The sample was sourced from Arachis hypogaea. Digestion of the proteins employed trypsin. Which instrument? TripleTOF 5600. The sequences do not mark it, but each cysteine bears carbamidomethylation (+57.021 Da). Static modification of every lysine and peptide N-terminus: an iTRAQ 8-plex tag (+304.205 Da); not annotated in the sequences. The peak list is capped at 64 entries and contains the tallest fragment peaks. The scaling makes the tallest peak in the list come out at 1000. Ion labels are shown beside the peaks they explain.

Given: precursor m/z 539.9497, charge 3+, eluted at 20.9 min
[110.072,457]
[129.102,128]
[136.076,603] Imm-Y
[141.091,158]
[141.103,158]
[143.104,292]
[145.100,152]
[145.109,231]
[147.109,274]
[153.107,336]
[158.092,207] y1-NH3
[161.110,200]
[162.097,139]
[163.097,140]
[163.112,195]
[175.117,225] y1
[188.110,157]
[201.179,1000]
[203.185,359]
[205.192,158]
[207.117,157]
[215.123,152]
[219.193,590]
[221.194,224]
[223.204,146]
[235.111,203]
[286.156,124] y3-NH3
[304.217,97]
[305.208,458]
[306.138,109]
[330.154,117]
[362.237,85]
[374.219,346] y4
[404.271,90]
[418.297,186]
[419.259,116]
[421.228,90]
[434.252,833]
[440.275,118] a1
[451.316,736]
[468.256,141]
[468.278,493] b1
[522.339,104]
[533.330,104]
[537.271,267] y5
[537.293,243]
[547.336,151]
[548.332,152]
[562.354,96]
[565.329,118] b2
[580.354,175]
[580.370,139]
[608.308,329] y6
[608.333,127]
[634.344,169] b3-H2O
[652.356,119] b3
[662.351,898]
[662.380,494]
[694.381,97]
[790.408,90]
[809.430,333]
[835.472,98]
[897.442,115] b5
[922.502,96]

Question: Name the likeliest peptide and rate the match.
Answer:
#1 YPSMNLAYAAGR: 99%

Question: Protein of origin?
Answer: 1-deoxy-D-xylulose-5-phosphate reductoisomerase (Ahy_A01g001970, A0A445EQ23), residues 383 to 394 (other genes whose proteins hold it: 1).

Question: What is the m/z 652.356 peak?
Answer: m/z 652.356 = b3; the first 3 residues (YPS), charge 1+.

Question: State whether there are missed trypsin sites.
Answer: Count: 0.

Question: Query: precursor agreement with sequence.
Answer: From the calculated m/z, 539.9502, an error of -0.9 ppm follows.